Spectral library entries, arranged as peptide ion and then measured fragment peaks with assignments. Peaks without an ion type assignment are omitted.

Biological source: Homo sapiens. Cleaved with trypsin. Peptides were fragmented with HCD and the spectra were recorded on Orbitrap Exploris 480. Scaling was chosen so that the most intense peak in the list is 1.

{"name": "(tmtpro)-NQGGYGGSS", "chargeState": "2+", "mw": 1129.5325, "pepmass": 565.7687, "ions": [[136.0759, 1.000, "immonium Y"], [661.3589, 0.631, "b4+"], [419.2576, 0.225, "b1+"], [175.0716, 0.193, "y2-H2O+"], [604.3378, 0.164, "b3+"], [193.0821, 0.148, "y2+"], [232.0931, 0.116, "y3-H2O+"], [547.3162, 0.110, "b2+"], [145.0609, 0.101, "int. GS"], [644.3326, 0.100, "b4-NH3+"], [796.4277, 0.097, "a5+"], [202.0824, 0.091, "int. GGS"], [221.0923, 0.077, "int. GY"], [193.0974, 0.073, "int. GY-CO"], [289.1148, 0.063, "y4-H2O+"], [305.2145, 0.060, "whole tag"], [633.3649, 0.058, "a4+"], [519.3215, 0.053, "a2+"], [115.0503, 0.050, "int. GG"], [117.0660, 0.049, "int. GS-CO"], [278.1135, 0.038, "int. GGY"], [824.4227, 0.036, "b5+"], [391.2628, 0.034, "a1+"], [881.4455, 0.034, "b6+"], [243.1093, 0.018, "int. QGG"], [938.4621, 0.017, "b7+"], [587.3098, 0.013, "b3-NH3+"], [807.3962, 0.012, "b5-NH3+"], [184.0718, 0.011, "int. GGS-H2O"], [250.1036, 0.011, "y3+"]]}
Reliability: 0.99

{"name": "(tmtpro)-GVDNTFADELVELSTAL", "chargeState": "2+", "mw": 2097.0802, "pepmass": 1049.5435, "ions": [[791.4210, 1.000, "b5+"], [120.0810, 0.994, "immonium F"], [245.0773, 0.440, "int. DE"], [938.4906, 0.333, "b6+"], [773.4106, 0.297, "b5-H2O+"], [1009.5289, 0.282, "b7+"], [316.1149, 0.261, "int. ADE"], [1253.5990, 0.260, "b9+"], [690.3757, 0.255, "b4+"], [576.3337, 0.230, "b3+"], [1124.5526, 0.209, "b8+"], [229.1191, 0.135, "int. VE"], [203.1393, 0.121, "y2+"], [213.1603, 0.120, "int. LV"]]}
Reliability: 0.99

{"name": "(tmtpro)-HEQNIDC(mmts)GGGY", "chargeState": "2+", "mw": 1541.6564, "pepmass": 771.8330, "ions": [[442.2731, 1.000, "b1+"], [571.3159, 0.828, "b2+"], [182.0813, 0.678, "y1+"], [136.0758, 0.593, "immonium Y"], [699.3754, 0.459, "b3+"], [813.4184, 0.446, "b4+"], [414.2787, 0.384, "a1+"], [239.1027, 0.337, "y2+"], [305.2153, 0.307, "whole tag"], [512.7563, 0.211, "b6-NH3++"], [521.2662, 0.203, "b6++"], [110.0714, 0.203, "immonium H"]]}
Reliability: 0.99